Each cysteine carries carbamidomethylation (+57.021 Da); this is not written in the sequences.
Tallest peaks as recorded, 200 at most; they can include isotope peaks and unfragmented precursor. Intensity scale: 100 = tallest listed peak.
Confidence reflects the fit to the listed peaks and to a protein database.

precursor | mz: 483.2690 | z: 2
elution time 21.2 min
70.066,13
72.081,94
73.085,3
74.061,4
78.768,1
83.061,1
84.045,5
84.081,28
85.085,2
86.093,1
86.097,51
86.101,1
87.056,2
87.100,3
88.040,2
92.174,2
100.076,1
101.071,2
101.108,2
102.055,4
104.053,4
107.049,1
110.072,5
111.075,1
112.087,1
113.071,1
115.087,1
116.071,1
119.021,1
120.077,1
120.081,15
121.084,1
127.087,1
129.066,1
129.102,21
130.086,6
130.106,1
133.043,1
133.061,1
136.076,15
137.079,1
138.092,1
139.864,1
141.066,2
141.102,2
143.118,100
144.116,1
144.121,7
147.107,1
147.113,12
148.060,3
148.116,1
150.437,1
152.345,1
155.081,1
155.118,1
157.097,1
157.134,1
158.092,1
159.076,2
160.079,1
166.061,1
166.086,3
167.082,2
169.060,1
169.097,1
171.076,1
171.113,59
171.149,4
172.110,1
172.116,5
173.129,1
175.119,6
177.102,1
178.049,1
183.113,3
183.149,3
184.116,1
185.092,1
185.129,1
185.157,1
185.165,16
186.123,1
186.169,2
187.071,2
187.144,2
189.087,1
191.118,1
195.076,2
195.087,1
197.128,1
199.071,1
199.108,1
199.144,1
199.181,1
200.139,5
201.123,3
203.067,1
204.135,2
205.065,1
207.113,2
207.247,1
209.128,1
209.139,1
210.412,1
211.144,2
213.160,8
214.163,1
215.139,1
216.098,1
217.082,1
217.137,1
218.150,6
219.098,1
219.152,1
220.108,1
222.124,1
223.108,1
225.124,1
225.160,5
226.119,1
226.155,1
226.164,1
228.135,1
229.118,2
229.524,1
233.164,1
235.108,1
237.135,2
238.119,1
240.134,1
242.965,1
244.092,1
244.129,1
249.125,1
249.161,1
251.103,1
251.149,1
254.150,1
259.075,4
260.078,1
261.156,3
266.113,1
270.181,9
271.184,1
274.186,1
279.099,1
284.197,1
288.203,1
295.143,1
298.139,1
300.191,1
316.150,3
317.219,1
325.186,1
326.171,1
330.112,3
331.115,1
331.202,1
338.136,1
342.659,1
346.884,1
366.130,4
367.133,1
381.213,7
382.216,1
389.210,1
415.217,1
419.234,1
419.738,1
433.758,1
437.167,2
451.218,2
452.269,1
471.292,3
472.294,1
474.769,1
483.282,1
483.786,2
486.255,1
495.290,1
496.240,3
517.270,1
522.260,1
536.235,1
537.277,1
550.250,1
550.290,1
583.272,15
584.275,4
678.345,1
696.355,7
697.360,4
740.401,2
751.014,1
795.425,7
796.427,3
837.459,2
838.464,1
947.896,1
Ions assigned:
* 72.081 = immonium V
* 73.085 = immonium V 13C
* 84.081 = immonium K-NH3
* 85.085 = immonium K-NH3 13C
* 86.097 = immonium L/I
* 87.100 = immonium L/I 13C
* 88.040 = immonium D
* 101.108 = immonium K
* 129.102 = y1-H2O
* 130.086 = y1-NH3
* 130.106 = y1-H2O 13C
* 136.076 = immonium Y
* 137.079 = immonium Y 13C
* 143.118 = a2
* 144.121 = a2 13C
* 147.113 = y1
* 148.116 = y1 13C
* 171.113 = b2
* 171.149 = int(VV-CO)
* 172.116 = b2 13C
* 185.165 = int(VL-CO)
* 186.169 = int(VL-CO) 13C
* 199.144 = int(VV)
* 200.139 = y2-H2O
* 201.123 = y2-NH3
* 203.067 = int(SD)
* 207.113 = int(YA-CO)
* 213.160 = int(VL)
* 214.163 = int(VL) 13C
* 218.150 = y2
* 219.152 = y2 13C
* 235.108 = int(YA)
* 251.103 = int(DY-CO)
* 270.181 = b3
* 271.184 = b3 13C
* 279.099 = int(DY)
* 298.139 = int(LSD-H2O)
* 300.191 = int(VLS)
* 316.150 = int(LSD)
* 366.130 = int(SDY)
* 367.133 = int(SDY) 13C
* 381.213 = y3
* 382.216 = y3 13C
* 389.210 = y7-H2O 2+
* 415.217 = int(VLSD)
* 437.167 = int(SDYA)
* 496.240 = y4
* 583.272 = y5
* 584.275 = y5 13C
* 678.345 = y6-H2O
* 696.355 = y6
* 697.360 = y6 13C
* 795.425 = y7
* 796.427 = y7 13C
Peptide matches:
* AVVLSDYAK (very high, 99%)
PTMs: none
Molecular formula: C44H72N10O14
Calculated mass: 964.5229 Da
Cleavages seen: 7 of 8
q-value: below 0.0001
Protein match: Bifunctional protein HldE (hldE, B6ELZ7)
Residues: 146-154
Taxon: Aliivibrio salmonicida
Residues whose order the peaks leave open: A1-V2

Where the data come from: The sample derives from Aliivibrio salmonicida LFI1238. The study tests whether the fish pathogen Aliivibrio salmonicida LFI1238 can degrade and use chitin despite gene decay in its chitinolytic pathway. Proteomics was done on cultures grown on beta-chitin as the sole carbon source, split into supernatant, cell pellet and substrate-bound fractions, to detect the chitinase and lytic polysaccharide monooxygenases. Experimental condition: strain: LFI1238; medium: minimal medium with 1% beta-chitin as sole carbon source; time: mid-exponential phase. Proteolysis was carried out with trypsin. How were the spectra acquired? On Q Exactive, using HCD.